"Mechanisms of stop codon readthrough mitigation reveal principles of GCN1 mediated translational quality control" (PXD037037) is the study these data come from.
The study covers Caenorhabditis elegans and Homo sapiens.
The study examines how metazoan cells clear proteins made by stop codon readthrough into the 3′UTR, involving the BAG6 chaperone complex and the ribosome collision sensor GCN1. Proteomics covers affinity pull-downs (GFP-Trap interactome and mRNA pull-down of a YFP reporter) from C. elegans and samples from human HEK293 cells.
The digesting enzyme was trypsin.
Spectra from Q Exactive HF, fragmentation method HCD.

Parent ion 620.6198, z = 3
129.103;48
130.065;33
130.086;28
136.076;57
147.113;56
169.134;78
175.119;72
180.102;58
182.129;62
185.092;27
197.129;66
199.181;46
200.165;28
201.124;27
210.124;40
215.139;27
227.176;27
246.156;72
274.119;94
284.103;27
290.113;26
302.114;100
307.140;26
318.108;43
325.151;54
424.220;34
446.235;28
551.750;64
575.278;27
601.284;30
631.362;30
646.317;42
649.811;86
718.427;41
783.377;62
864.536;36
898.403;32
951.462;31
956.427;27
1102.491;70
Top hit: DWIM(+15.99)PVGFDHAEAEAR [high, 99%]
Chemical formula: C82H118N22O26S
Theoretical neutral mass: 1858.8308 Da
Error: +3.6 ppm
Intensity explained: 51%
Backbone bonds with an ion: 11 of 15
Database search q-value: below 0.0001
Protein: Reticulocalbin-3 (calu-1, G5EBH7)
Residues: 253-268
Peak identities:
* 169.134 = internal PV-CO
* 175.119 = y1
* 197.129 = internal PV
* 246.156 = y2
* 274.119 = a2
* 284.103 = b2-H2O
* 302.114 = b2
* 446.235 = y4
* 551.750 = y10^2
* 575.278 = y5
* 601.284 = y11^2
* 646.317 = y6
* 649.811 = y12^2
* 783.377 = y7
* 898.403 = y8
* 1102.491 = y10